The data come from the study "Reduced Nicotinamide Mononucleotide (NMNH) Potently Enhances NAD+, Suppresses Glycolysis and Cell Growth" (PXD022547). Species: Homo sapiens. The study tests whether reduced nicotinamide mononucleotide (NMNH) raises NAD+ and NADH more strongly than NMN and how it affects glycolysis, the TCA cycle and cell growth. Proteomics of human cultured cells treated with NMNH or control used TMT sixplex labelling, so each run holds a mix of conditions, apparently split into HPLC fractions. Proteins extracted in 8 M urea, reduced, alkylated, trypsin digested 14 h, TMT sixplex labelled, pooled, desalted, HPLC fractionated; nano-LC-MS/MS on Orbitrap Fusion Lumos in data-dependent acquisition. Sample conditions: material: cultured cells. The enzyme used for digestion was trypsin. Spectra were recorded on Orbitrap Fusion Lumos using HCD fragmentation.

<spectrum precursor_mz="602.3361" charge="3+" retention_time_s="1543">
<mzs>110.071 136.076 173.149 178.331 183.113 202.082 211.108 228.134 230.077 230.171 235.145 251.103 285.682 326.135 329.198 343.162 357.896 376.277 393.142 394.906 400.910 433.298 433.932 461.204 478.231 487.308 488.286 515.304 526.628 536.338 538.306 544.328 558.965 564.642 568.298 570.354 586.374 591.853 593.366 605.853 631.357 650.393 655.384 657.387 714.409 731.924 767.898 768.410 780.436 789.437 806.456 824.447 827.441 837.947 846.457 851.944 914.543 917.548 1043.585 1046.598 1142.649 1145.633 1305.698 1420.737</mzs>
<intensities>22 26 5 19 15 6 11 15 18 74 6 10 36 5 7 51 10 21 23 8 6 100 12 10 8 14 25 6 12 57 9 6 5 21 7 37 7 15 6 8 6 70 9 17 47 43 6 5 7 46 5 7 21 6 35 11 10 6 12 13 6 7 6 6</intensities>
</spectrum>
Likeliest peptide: INDYVEK[+229.1629]GSHGK[+229.1629] (confidence 99%)
Modified residues: a TMT 6/10/11-plex tag on K7 and a TMT 6/10/11-plex tag on K12; Error: -1.1 ppm; Matched intensity: 76%; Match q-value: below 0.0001; Taxon: Bos taurus; Neutral mass: 1803.986 Da
Fragment matches: 433.298 y2, 230.171 cleaved tag, 650.393 y8++, 536.338 y6++, 343.162 b3, 714.409 y5, 789.437 y10++, 731.924 y9++, 570.354 y3, 285.682 y3++, 846.457 y11++, 136.076 imm. Y, 488.286 y9+++, 393.142 int. NDY, 110.071 imm. H, 376.277 y1, 564.642 y11+++, 230.077 int. ND, 657.387 y4, 228.134 b2, 591.853 y7-H2O++, 487.308 int. EK[+229.1629], 526.628 y10+++, 211.108 b2-NH3, 586.374 int. VEK[+229.1629], 329.198 y4++, 780.436 y10-H2O++, 544.328 int. EK[+229.1629]G, 837.947 y11-NH3++, 631.357 int. EK[+229.1629]GS, 202.082 int. ND-CO, 326.135 b3-NH3